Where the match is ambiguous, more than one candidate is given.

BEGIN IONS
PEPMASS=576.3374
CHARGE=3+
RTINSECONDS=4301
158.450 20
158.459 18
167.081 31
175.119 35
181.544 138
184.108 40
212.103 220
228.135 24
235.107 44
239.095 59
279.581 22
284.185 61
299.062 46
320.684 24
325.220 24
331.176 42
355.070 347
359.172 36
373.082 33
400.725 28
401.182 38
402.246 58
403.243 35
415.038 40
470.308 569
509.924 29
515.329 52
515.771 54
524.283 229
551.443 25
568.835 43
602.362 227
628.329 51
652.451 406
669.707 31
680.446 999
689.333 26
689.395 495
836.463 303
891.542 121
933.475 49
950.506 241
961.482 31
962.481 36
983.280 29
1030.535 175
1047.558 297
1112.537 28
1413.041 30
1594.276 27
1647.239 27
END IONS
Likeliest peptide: RISLPLPNFSSLNLR [secure, 99%]
Share of listed intensity explained: 78%
Bond coverage: 10 of 14
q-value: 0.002
Protein: Vimentin (VIM, P08670)
Specificity: one end was not made by the enzyme
Stretches of unproven order: R1-L4, N13-L14
Peak labels: 175.119 (y1) | 184.108 (int(PN-CO)) | 212.103 (int(PN)) | 228.135 (int(LN)) | 235.107 (int(FS)) | 284.185 (b5++) | 359.172 (int(PNF)) | 402.246 (y3) | 470.308 (b4) | 515.329 (y4) | 515.771 (y9-NH3++) | 524.283 (y9++) | 602.362 (y5) | 652.451 (a6) | 680.446 (b6) | 689.395 (y6) | 836.463 (y7) | 891.542 (b8) | 933.475 (y8-NH3) | 950.506 (y8) | 1030.535 (y9-NH3) | 1047.558 (y9)

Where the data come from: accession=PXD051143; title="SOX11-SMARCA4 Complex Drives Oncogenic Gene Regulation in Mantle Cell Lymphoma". Source species: Homo sapiens. Recorded for this sample: strain: JVM2; material: nuclear protein extract; genotype: BioID2 only (control); treatment: doxycycline 0.1 ug/mL and biotin 50 uM; time: 24 h; extract: streptavidin pull-down of biotinylated proteins. Enzymatic digestion was performed using trypsin. Which instrument and fragmentation? Orbitrap Fusion Lumos and HCD.